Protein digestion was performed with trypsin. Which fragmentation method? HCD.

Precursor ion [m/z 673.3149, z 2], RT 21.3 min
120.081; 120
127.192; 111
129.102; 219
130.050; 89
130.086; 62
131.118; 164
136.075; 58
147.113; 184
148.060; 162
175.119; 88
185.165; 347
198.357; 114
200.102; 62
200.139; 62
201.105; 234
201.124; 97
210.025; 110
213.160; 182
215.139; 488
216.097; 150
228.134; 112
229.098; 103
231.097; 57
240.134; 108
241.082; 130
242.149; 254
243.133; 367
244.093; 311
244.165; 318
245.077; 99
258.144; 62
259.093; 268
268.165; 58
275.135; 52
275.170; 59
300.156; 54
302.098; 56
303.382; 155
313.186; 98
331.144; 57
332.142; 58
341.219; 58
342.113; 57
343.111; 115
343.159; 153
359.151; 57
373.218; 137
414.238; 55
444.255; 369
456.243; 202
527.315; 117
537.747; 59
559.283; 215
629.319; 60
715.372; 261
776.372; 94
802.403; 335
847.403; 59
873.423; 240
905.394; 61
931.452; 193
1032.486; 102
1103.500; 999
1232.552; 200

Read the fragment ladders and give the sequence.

The precursor is at m/z 673.3149, its charge is 2+, and its neutral mass is 1344.615 Da.

In the y series, reading runs from the C-terminus and begins at water plus a proton (19.018):
y1 175.119: +156.101 = R
y3 373.218: +198.099 = a gap that could be P + T
y4 444.255: +71.037 = A
y5 559.283: +115.028 = D
y? 715.372: +156.089 = a gap that could be R, or G + V
y? 802.403: +87.031 = S
y? 931.452: +129.049 = E
y? 1103.500: +172.048 = a gap that could be D + G
y? 1232.552: +129.052 = E
Final y -> MH+: 113.07 = L/I

Series: b; read from: N-terminus; start: a proton (1.007):
b2 243.133: +242.126 = a gap that could be E + L/I, or K + N
b3 300.156: +57.023 = G

b 300.156 plus y 931.452 differs from the neutral mass plus two protons by 115.02 = D

So far the sequence reads LEGDES{156.089}DA{198.099}R, with masses in place of the unread parts. Read L as L or I.

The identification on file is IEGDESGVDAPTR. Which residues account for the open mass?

156.089 Da is GV, whose residues add up to 156.090.
198.099 Da is PT, whose residues add up to 198.100.
Whole peptide: calculated 1344.616 Da, measured 1344.615.

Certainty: near certain, 99%
Explained peaks:
1103.500	y11
215.139	a2
444.255	y4
243.133	b2
802.403	y8
715.372	y7
559.283	y5
1232.552	y12
931.452	y9
343.159	internal-GVDA
373.218	y3
175.119	y1
302.098	internal-EGD
300.156	b3